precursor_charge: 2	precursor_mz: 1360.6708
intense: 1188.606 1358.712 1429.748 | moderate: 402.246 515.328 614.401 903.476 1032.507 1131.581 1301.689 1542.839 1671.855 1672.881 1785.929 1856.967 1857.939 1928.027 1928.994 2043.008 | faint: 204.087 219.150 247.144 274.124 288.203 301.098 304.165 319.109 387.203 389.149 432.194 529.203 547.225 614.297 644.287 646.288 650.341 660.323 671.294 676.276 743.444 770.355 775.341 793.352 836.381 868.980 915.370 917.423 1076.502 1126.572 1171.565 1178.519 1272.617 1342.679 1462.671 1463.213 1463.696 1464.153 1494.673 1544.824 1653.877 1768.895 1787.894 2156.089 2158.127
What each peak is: 1188.606 -> y10+ | 1358.712 -> y12+ | 1429.748 -> y13+ | 1542.839 -> y14+ | 1785.929 -> y16+ | 1856.967 -> y17+ | 1032.507 -> y8+ | 903.476 -> y7+ | 1671.855 -> y15+ | 402.246 -> y3+ | 1928.027 -> y18+ | 2043.008 -> y19+ | 515.328 -> y4+ | 1301.689 -> y11+ | 614.401 -> y5+ | 1131.581 -> y9+ | 547.225 -> b5-H2O+ | 1768.895 -> y16-NH3+ | 288.203 -> y2+ | 301.098 -> internal GTC(+57.02)-H2O | 219.150 -> a2+ | 389.149 -> internal C(+57.02)LD | 319.109 -> internal GTC(+57.02) | 2156.089 -> y20+ | 793.352 -> b7+ | 1653.877 -> y15-H2O+ | 432.194 -> internal GTC(+57.02)L | 917.423 -> b9-H2O+ | 1178.519 -> b11+ | 775.341 -> b7-H2O+ | 304.165 -> b3+ | 1171.565 -> y10-NH3+ | 743.444 -> y6+ | 247.144 -> b2+ | 274.124 -> internal C(+57.02)L | 387.203 -> b4-H2O+ | 660.323 -> b6-H2O+
Match: FVGTC(+57.02)LDAANELAGIGVEC(+57.02)EVINLR
ID confidence: 99%
Mods: carbamidomethylation on C5 and carbamidomethylation on C19
Intensity explained: 81%
Backbone bonds with an ion: 21 of 24
Source protein: Pyruvate dehydrogenase E1 component subunit beta (DPMN_000470, A0A9D4MHE8)
Location: 245-269
Protein's organism: Dreissena polymorpha
Observed mass: 2719.327 Da
Order not fixed by the main ion series: F1-V2, T4-C5, L24-R25

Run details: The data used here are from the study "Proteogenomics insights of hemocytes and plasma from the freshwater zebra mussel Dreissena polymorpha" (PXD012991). Origin (species): Dreissena polymorpha. The digesting enzyme was trypsin. Measured on Q Exactive.